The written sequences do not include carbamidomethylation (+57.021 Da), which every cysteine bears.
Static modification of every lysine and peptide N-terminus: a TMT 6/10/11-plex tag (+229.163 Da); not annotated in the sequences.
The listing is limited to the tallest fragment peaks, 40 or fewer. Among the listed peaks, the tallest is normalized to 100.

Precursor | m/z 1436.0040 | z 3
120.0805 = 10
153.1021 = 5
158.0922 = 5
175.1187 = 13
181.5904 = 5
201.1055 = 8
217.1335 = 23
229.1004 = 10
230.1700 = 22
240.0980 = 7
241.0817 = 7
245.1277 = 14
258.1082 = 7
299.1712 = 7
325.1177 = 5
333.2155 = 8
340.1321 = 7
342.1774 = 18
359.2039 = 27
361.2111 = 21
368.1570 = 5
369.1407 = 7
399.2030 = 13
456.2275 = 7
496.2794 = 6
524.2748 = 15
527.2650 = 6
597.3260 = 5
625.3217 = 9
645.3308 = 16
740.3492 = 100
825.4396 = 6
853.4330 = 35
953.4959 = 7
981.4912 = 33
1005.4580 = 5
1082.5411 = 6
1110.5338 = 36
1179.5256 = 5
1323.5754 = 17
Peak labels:
b4: 740.3492
b7: 1110.5338
b5: 853.4330
b6: 981.4912
y3: 359.2039
tag ion: 230.1700
b1: 361.2111
y3-NH3: 342.1774
y14: 1323.5754
y6: 645.3308
b2: 524.2748
y2-NH3: 245.1277
y1: 175.1187
Imm-F: 120.0805
internal PM: 229.1004
b3: 625.3217
internal PM-CO: 201.1055
a1: 333.2155
internal QE-H2O: 240.0980
a6: 953.4959
internal QE: 258.1082
internal PMLN: 456.2275
internal LNA: 299.1712
a5: 825.4396
internal PMLNA: 527.2650
a7: 1082.5411
a2: 496.2794
a3: 597.3260
y12: 1179.5256
y1-NH3: 158.0922
y10: 1005.4580
Peptide matches:
* MYTDIQEPMLNAAQEQFGGNPFATVGSSSSSGEGTQPSR | 90%
Molecular formula: C179[13C]4H282N49[15N]O66S2
Precursor error: +2.5 ppm
Cleavages seen: 13 of 38
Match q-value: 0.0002
Source protein: Ubiquilin 2 (Ubqln2, D4AA63)
Protein positions: 283-321
Organism: Rattus norvegicus
Measured neutral mass: 4304.990 Da

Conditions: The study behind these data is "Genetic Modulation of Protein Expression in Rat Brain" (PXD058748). Origin (species): Rattus norvegicus. The peptides result from digestion with trypsin. The measurements used Orbitrap Fusion as the mass spectrometer and HCD for fragmentation.